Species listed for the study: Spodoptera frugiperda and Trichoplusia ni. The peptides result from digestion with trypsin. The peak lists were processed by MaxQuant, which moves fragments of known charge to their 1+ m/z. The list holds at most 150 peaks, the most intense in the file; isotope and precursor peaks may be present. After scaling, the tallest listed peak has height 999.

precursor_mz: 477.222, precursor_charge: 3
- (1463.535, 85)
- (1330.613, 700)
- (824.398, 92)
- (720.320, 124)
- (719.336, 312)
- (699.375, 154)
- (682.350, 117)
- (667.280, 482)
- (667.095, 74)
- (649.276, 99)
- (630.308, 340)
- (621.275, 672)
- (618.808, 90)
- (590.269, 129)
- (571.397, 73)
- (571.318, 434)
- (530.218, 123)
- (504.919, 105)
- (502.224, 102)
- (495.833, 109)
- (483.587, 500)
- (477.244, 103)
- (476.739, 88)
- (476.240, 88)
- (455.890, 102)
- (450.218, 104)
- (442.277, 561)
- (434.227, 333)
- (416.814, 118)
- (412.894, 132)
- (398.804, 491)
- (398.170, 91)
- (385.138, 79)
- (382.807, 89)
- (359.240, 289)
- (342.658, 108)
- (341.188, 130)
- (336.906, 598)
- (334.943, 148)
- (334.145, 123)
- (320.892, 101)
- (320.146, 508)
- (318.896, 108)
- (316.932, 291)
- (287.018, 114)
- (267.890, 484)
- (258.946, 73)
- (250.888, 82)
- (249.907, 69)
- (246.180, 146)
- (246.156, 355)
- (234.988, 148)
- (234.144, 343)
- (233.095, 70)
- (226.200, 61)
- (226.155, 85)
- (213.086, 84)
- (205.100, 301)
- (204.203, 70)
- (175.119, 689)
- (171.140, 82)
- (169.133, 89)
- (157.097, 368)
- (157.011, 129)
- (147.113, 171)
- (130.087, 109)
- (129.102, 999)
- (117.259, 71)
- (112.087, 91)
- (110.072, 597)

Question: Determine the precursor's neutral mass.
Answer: Multiplying (m/z − 1.00728) by 3 gives a neutral mass of 1428.644 Da.

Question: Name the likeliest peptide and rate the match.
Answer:
  EDREHQEM[+15.9949]LAR [near certain, 98%]

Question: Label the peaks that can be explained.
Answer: 175.119 -> y1; 246.156 -> y2; 359.240 -> y3; 530.218 -> b4; 667.280 -> b5; 334.145 -> b5++; 398.170 -> b6++; 442.277 -> y4-CH4SO; 571.318 -> y5-CH4SO; 699.375 -> y6-CH4SO; 649.276 -> b5-H2O; 502.224 -> a4; 455.890 -> precursor-CH4SO+++; 110.072 -> H immonium; 112.087 -> R-NH3 immonium

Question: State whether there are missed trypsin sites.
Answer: The missed-cleavage count is 1, with no cut after R3.

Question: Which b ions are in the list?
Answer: b4, b5 and b6.

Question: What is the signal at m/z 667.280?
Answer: For m/z 667.280, the assignment is b5: the first 5 residues (EDREH), charge 1+.